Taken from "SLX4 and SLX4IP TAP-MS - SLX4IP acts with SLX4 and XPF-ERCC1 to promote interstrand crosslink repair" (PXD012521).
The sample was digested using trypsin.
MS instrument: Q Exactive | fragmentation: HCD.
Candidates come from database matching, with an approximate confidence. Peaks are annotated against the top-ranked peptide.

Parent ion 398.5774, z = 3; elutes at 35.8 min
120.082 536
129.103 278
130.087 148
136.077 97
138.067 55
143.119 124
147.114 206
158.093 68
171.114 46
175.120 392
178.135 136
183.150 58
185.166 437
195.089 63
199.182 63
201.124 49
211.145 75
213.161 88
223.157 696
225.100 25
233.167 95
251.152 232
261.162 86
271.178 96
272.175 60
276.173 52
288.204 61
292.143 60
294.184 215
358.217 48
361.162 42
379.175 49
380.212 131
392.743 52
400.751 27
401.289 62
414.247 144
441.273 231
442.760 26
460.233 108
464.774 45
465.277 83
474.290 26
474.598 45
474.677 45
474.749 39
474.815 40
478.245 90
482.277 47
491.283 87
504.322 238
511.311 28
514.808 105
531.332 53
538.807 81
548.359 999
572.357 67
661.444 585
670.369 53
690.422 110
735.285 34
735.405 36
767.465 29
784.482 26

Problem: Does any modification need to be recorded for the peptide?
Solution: None.

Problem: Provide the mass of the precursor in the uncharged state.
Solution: 1192.710 Da, where the mass equals 3 times (m/z − 1.00728).

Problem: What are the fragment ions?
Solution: y_1 147.114; y_2 294.184; y_4 504.322; y_6 690.422; y_7^2 414.247; y_8^2 442.760; y_9^2 491.283; b_2 213.161; y_1-18 129.103; y_1-17 130.087; y_2-18 276.173; y_9-18^2 482.277; a_2 185.166; int PGH 292.143; int PLF 358.217; int PGHS 379.175; int PGHSV 478.245; imm(F) 120.082

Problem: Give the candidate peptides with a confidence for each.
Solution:
1. VLPGHSVPLFK: 99%